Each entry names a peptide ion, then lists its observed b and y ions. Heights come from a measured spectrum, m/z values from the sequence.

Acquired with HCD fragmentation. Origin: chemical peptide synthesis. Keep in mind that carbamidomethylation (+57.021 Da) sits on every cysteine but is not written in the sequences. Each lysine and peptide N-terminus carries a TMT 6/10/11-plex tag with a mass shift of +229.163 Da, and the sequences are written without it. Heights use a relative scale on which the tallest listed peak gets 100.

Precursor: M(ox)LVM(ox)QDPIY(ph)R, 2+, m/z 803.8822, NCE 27
picco 175.119 int. 10.0 y1
picco 377.206 int. 6.0 b1
picco 418.149 int. 2.0 y2
picco 490.290 int. 4.0 b2
picco 589.358 int. 7.0 b3
picco 628.285 int. 100.0 y4
picco 736.393 int. 3.0 b4
picco 743.312 int. 3.0 y5
picco 864.452 int. 1.0 b5
picco 871.371 int. 1.0 y6
picco 979.479 int. 28.0 b6
picco 1018.406 int. 3.0 y7
picco 1117.475 int. 2.0 y8
picco 1230.559 int. 2.0 y9
picco 1432.646 int. 2.0 b9

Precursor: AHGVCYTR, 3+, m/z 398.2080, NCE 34
picco 175.119 int. 17.0 y1
picco 219.637 int. 100.0 b2++
picco 248.147 int. 45.0 b3++
picco 276.167 int. 13.0 y2
picco 297.682 int. 6.0 b4++
picco 300.134 int. 5.0 y4++
picco 301.207 int. 34.0 b1
picco 377.697 int. 5.0 b5++
picco 438.266 int. 20.0 b2
picco 439.230 int. 27.0 y3
picco 446.708 int. 3.0 y7++
picco 495.288 int. 51.0 b3
picco 594.356 int. 9.0 b4
picco 599.261 int. 78.0 y4
picco 698.329 int. 10.0 y5
picco 755.350 int. 16.0 y6

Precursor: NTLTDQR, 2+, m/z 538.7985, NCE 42
picco 175.119 int. 18.0 y1
picco 303.178 int. 100.0 y2
picco 344.213 int. 11.0 b1
picco 418.204 int. 1.0 y3
picco 445.261 int. 18.0 b2
picco 519.252 int. 1.0 y4
picco 558.345 int. 12.0 b3
picco 632.336 int. 1.0 y5
picco 659.393 int. 8.0 b4
picco 733.384 int. 2.0 y6
picco 774.419 int. 28.0 b5

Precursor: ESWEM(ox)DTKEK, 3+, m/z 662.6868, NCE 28
picco 359.213 int. 10.0 b1
picco 376.276 int. 8.0 y1
picco 431.792 int. 8.0 y3++
picco 446.245 int. 4.0 b2
picco 482.316 int. 100.0 y4++
picco 505.318 int. 4.0 y2
picco 539.829 int. 5.0 y5++
picco 613.347 int. 12.0 y6++
picco 677.868 int. 2.0 y7++
picco 741.371 int. 1.0 b8++
picco 761.367 int. 6.0 b4
picco 770.908 int. 2.0 y8++
picco 805.892 int. 5.0 b9++
picco 814.424 int. 6.0 y9++
picco 1023.429 int. 12.0 b6

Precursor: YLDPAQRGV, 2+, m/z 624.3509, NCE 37
picco 175.108 int. 2.0 y2
picco 314.182 int. 4.0 y6++
picco 331.209 int. 2.0 y3
picco 393.234 int. 11.0 b1
picco 506.318 int. 6.0 b2
picco 537.301 int. 3.0 b7++
picco 621.345 int. 83.0 b3
picco 627.357 int. 100.0 y6
picco 718.397 int. 1.0 b4
picco 742.384 int. 1.0 y7
picco 789.434 int. 5.0 b5
picco 855.468 int. 2.0 y8
picco 917.493 int. 2.0 b6